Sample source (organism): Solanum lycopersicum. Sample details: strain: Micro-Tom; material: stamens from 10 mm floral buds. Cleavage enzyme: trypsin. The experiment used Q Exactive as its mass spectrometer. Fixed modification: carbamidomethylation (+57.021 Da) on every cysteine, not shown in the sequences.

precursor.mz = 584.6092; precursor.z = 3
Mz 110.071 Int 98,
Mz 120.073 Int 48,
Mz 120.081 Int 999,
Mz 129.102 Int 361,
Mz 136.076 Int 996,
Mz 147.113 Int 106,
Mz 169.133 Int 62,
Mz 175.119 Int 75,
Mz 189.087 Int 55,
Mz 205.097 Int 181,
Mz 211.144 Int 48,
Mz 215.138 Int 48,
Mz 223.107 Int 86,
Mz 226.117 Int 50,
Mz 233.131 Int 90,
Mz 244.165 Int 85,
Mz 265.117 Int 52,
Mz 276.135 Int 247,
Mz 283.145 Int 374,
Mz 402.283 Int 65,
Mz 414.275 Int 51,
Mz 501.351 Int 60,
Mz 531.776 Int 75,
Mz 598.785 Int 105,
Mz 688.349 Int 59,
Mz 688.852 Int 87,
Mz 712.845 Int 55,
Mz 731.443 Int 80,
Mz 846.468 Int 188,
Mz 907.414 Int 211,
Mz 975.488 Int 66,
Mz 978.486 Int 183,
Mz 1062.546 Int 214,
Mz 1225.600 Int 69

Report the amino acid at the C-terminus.
Lysine [K].

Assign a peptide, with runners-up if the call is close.
FYESYSEDTEVVRK
Confidence: 99%

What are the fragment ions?
120.081 F immonium, 129.102 y1-H2O, 136.076 Y immonium, 147.113 y1, 283.145 a2, 402.283 y3, 501.351 y4, 531.776 y9^2, 731.443 y6, 846.468 y7, 1062.546 y9, 1225.600 y10

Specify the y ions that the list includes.
y1, y3, y4, y6, y7, y9 and y10.

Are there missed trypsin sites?
The enzyme failed to cut after R13, giving a count of 1.

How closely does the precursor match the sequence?
Calculation gives m/z 584.6089, hence an error of +0.4 ppm.

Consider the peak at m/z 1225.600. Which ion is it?
m/z 1225.600 is assigned as y10, that is, the last 10 residues (YSEDTEVVRK), charge 1+.